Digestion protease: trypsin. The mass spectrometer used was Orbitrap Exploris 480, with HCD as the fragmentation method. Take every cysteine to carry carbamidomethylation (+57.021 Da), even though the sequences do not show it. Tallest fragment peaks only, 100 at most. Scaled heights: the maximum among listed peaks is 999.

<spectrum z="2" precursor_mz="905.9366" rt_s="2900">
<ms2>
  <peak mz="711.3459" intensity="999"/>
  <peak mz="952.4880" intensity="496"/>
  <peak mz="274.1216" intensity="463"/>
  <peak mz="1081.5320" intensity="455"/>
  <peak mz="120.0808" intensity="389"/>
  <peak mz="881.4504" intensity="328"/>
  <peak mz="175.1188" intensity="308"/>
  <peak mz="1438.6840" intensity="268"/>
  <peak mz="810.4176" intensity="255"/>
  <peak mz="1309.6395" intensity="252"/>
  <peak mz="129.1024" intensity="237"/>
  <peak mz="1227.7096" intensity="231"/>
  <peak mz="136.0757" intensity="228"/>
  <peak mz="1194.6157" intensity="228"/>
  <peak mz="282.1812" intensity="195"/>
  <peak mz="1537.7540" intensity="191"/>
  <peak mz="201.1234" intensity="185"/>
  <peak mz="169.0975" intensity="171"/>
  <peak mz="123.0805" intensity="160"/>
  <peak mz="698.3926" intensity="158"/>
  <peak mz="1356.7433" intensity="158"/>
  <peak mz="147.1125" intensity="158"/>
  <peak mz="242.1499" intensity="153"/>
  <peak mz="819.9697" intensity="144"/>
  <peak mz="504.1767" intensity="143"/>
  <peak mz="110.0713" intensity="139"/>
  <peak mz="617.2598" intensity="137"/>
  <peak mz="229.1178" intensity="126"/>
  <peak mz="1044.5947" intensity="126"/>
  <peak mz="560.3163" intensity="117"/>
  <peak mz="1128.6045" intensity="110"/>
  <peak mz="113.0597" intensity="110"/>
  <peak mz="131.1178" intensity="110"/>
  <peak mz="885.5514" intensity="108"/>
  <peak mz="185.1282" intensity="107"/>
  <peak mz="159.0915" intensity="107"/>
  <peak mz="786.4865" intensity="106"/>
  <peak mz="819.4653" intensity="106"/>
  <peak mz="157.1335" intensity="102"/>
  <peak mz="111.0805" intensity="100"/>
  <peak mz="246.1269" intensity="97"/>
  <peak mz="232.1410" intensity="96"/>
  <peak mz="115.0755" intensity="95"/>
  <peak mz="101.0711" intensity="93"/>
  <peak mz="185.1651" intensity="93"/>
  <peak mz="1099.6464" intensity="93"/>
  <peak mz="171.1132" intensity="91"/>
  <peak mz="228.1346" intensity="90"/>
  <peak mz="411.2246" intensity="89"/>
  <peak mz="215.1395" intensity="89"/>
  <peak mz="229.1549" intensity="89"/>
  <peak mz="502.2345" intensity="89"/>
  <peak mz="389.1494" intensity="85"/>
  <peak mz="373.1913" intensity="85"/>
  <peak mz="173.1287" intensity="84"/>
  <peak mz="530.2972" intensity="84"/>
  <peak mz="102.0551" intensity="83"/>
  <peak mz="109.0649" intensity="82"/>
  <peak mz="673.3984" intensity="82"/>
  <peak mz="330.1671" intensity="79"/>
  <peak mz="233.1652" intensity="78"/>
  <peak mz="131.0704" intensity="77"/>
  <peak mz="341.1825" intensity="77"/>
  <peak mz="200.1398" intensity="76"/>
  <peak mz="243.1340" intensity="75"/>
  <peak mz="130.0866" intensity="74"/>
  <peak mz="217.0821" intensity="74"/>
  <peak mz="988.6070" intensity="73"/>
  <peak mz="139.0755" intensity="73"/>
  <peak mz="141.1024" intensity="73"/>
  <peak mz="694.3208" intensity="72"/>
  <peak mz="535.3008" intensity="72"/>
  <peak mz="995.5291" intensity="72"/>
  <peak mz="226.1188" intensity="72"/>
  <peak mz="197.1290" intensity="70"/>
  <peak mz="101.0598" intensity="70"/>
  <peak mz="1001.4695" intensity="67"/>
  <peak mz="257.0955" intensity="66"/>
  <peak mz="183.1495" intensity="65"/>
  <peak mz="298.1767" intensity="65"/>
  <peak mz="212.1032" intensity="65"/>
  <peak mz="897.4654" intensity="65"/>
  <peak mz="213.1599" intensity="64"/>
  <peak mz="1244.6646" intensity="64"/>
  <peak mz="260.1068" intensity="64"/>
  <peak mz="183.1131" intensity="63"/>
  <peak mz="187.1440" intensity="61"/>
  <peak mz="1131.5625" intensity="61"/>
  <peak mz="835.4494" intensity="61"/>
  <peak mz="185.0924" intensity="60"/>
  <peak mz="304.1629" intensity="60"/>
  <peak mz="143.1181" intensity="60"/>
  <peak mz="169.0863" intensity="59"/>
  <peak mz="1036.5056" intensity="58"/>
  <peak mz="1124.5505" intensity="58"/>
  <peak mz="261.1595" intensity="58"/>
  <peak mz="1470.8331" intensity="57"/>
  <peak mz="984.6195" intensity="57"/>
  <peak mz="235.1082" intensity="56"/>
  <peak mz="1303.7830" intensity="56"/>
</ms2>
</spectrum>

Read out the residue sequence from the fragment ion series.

Given a precursor m/z of 905.9366 and a charge of 2+, the neutral mass equals 1809.859 Da.

The y ladder begins at 19.018 (water plus a proton) and is read from the C-terminus:
y1 175.1188: +156.1010 = R
y2 304.1629: +129.0441 = E
y? 711.3459: +407.1830 = residues not identified by this step
y? 810.4176: +99.0717 = V
y? 881.4504: +71.0328 = A
y? 952.4880: +71.0376 = A
y? 1081.5320: +129.0440 = E
y? 1194.6157: +113.0837 = L/I
y? 1309.6395: +115.0238 = D
y? 1438.6840: +129.0445 = E
y? 1537.7540: +99.0700 = V
MH+ minus the last y ion: 273.11 = a mass that would fit C(+57.02) + L/I, or S + W

b ladder, read from the N-terminal end, beginning with a proton (1.007):
b2 274.1216: +273.1143 = a mass that would fit C(+57.02) + L/I, or S + W
b3 373.1913: +99.0697 = V
b4 502.2345: +129.0432 = E
b5 617.2598: +115.0253 = D
b? 1001.4695: +384.2097 = residues not identified by this step

Partial sequence: <273.1143>VEDLEAAV<407.1830>ER. Read L as L or I.

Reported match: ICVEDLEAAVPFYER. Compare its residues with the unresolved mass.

IC(cam) accounts for the 273.1143 gap (calc. 273.115).
PFY accounts for the 407.1830 gap (calc. 407.185).
Calculated mass 1809.861 Da; observed 1809.859 Da.

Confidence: almost certain
Peak labels:
102.0551 → immonium E
120.0808 → immonium F
136.0757 → immonium Y
143.1181 → internal-AV-CO
171.1132 → internal-AV
175.1188 → y(1)
197.1290 → internal-VP
201.1234 → internal-VE-CO
215.1395 → internal-LE-CO
229.1178 → internal-VE
242.1499 → internal-AAV
243.1340 → internal-LE
246.1269 → a(2)
260.1068 → internal-CV
274.1216 → b(2)
304.1629 → y(2)
373.1913 → b(3)
389.1494 → internal-CVE
502.2345 → b(4)
504.1767 → internal-CVED
617.2598 → b(5)
694.3208 → y(5)-NH3
711.3459 → y(5)
810.4176 → y(6)
881.4504 → y(7)
952.4880 → y(8)
1001.4695 → b(9)
1081.5320 → y(9)
1194.6157 → y(10)
1309.6395 → y(11)
1438.6840 → y(12)
1537.7540 → y(13)